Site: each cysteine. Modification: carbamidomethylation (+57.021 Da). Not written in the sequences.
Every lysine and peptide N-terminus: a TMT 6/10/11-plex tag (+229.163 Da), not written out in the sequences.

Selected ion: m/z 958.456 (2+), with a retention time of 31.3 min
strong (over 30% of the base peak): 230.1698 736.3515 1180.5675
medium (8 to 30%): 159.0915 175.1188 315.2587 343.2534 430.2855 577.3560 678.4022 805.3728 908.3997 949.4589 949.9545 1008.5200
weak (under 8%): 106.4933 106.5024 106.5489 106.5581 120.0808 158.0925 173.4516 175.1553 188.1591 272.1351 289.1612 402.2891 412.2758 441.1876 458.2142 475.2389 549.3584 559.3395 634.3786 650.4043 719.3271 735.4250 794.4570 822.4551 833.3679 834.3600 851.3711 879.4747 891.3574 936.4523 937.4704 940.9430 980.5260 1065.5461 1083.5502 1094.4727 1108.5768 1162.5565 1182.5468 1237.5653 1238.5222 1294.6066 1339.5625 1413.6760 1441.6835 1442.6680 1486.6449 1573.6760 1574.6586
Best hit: LSFTGSGEGN(+0.98)GGFWNR
How sure: 99%
Modified residues: deamidation on N10 | Chemical formula: C82[13C]4H123N22[15N]O27 | Share of listed intensity explained: 86% | Backbone bonds with an ion: 14 of 15 | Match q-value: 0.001
What each peak is: 120.08: imm. F | 158.09: y1-NH3 | 159.09: imm. W | 175.12: y1 | 230.17: tag ion | 272.14: y2-NH3 | 289.16: y2 | 315.26: a1 | 343.25: b1 | 402.29: a2 | 412.28: b2-H2O | 430.29: b2 | 458.21: y3-NH3 | 475.24: y3 | 549.36: a3 | 559.34: b3-H2O | 577.36: b3 | 650.40: a4 | 678.40: b4 | 719.33: y6-NH3 | 735.43: b5 | 736.35: y6 | 794.46: a6 | 822.46: b6 | 834.36: y7-NH3 | 851.37: y7 | 879.47: b7 | 908.40: y8 | 949.46: prec-H2O 2+ | 949.95: prec-NH3 2+ | 980.53: a8 | 1008.52: b8 | 1065.55: b9 | 1094.47: y10 | 1162.56: b10-H2O | 1180.57: b10 | 1238.52: y12 | 1294.61: b12 | 1339.56: y13 | 1413.68: a13 | 1441.68: b13 | 1486.64: y14 | 1573.68: y15

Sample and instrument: The biological material was derived from Arabidopsis thaliana. Conditions of this sample: material: seedling. Digestion protease: trypsin. Note that the data were acquired on Q Exactive with HCD fragmentation.